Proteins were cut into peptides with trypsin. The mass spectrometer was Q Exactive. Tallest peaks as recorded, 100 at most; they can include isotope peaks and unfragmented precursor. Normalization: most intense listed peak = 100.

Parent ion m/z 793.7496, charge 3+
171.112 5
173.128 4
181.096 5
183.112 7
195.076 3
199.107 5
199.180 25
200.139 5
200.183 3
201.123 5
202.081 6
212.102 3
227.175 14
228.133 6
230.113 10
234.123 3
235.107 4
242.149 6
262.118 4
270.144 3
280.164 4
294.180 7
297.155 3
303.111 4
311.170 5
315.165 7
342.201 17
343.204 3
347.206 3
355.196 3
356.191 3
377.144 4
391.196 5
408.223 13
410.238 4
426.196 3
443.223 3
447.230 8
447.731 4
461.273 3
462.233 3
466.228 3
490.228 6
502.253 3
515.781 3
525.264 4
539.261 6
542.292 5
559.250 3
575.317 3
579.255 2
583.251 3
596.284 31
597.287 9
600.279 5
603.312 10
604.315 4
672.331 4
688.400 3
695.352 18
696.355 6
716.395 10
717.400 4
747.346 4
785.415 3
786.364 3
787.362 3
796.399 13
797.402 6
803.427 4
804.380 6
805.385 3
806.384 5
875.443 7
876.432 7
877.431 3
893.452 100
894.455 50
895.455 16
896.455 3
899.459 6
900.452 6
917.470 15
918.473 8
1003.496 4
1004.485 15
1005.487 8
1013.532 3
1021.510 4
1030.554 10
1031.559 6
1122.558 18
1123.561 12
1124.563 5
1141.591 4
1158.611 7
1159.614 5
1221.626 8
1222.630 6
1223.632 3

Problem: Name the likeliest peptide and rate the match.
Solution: LLDFGGLSNLQVTQPTVGMNFK
Est. probability: 99%

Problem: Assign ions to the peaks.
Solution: 294.180: y2, 408.223: y3, 539.261: y4, 596.284: y5, 695.352: y6, 796.399: y7, 893.452: y8, 447.230: y8++, 1021.510: y9, 1122.558: y10, 1221.626: y11, 227.175: b2, 342.201: b3, 603.312: b6, 716.395: b7, 803.427: b8, 917.470: b9, 1030.554: b10, 1158.611: b11, 391.196: y3-NH3, 579.255: y5-NH3, 875.443: y8-H2O, 876.432: y8-NH3, 1003.496: y9-H2O, 1004.485: y9-NH3, 502.253: y9-H2O++, 785.415: b8-H2O, 899.459: b9-H2O, 1013.532: b10-NH3, 1141.591: b11-NH3, 199.180: a2, 575.317: a6, 688.400: a7, 171.112: GL internal, 173.128: LS-CO internal, 181.096: PT-H2O internal, 183.112: LS-H2O internal, 199.107: PT internal, 200.139: NL-CO internal, 201.123: LS internal, 202.081: SN internal, 212.102: TQ-H2O internal, 228.133: NL internal, 230.113: TQ internal, 234.123: NF-CO internal, 242.149: LQ internal, 262.118: NF internal, 297.155: LSN-H2O internal, 303.111: GMN internal, 315.165: LSN internal, 355.196: PTVG internal, 356.191: NLQ internal, 377.144: DFGG internal, 443.223: SNLQ internal, 600.279: PTVGMN internal, 200.183: a2 isotope, 343.204: b3 isotope, 447.731: y8++ isotope, 597.287: y5 isotope, 604.315: b6 isotope, 696.355: y6 isotope, 717.400: b7 isotope, 797.402: y7 isotope, 877.431: y8-NH3 isotope, 894.455: y8 isotope, 895.455: y8 2nd isotope, 896.455: y8 3rd isotope, 918.473: b9 isotope, 1005.487: y9-NH3 isotope, 1031.559: b10 isotope, 1123.561: y10 isotope, 1124.563: y10 2nd isotope, 1159.614: b11 isotope, 1222.630: y11 isotope, 1223.632: y11 2nd isotope

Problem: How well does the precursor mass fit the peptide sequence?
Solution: m/z calculated: 793.7507. Resulting error: -1.4 ppm.